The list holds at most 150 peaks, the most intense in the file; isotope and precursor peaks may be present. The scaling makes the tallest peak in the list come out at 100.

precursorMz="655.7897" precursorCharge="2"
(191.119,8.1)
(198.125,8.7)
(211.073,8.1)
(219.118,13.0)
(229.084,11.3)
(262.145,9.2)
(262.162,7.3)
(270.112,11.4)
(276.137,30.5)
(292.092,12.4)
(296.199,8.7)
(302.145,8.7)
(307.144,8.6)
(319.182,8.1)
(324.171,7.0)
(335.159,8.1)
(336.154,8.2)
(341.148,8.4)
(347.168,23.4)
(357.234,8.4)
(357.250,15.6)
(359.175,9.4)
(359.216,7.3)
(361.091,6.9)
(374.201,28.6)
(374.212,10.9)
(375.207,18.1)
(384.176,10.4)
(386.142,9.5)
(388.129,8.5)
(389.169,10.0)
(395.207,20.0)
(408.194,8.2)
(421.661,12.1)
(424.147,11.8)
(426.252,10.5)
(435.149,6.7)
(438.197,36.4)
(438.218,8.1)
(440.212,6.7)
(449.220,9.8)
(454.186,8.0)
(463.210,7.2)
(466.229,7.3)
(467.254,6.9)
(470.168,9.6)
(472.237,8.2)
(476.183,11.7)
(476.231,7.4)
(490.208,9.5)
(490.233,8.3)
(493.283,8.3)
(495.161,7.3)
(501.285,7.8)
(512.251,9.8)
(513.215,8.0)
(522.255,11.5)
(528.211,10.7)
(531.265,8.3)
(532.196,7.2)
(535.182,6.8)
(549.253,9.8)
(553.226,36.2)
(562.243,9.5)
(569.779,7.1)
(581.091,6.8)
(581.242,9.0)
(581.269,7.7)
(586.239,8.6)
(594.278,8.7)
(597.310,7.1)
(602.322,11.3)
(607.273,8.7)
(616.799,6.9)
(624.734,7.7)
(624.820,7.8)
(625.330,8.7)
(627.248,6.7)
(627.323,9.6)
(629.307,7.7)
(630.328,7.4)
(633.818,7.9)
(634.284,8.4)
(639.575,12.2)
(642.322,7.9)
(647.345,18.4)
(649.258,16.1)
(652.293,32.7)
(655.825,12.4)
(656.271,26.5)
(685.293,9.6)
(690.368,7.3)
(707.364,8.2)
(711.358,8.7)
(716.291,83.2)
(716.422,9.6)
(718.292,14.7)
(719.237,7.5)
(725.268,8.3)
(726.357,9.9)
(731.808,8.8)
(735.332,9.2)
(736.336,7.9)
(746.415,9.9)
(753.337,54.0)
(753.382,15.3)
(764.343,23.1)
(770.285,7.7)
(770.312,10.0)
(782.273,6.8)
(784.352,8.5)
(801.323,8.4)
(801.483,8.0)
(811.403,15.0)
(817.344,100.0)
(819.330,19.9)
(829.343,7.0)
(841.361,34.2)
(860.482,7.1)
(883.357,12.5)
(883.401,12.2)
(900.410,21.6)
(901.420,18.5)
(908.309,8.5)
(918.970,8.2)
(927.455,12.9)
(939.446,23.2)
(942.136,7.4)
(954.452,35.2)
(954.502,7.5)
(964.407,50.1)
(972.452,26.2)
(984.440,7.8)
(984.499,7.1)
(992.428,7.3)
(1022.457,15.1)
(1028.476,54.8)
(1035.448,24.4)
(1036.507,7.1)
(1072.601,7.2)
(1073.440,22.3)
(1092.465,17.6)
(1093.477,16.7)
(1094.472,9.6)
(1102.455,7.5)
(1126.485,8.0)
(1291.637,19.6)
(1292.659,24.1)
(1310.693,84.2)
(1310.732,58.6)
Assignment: AFGAFTYDSM[Oxidation]GK (prob. 99%)
Mods: oxidation on M10
Theoretical neutral mass: 1309.5649 Da
Error: -0.0 ppm
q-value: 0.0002
Neutral mass: 1309.565 Da
Residues the ladder does not order: A1-F2, S9-K12
Explained peaks: 817.344 is y7, 716.291 is y6, 753.337 is y7-64, 964.407 is y8, 438.197 is y4, 553.226 is y5, 652.293 is y6-64, 276.137 is b3, 374.201 is y4-64, 1035.448 is y9, 347.168 is b4, 900.410 is y8-64, 901.420 is y8-64 isotope, 1092.465 is y10, 1093.477 is y10 isotope, 1094.472 is y10 2nd isotope, 191.119 is a2, 476.231 is b5-18

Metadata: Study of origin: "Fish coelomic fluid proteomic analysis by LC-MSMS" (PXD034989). The sample was digested using trypsin. Instrument | timsTOF Pro.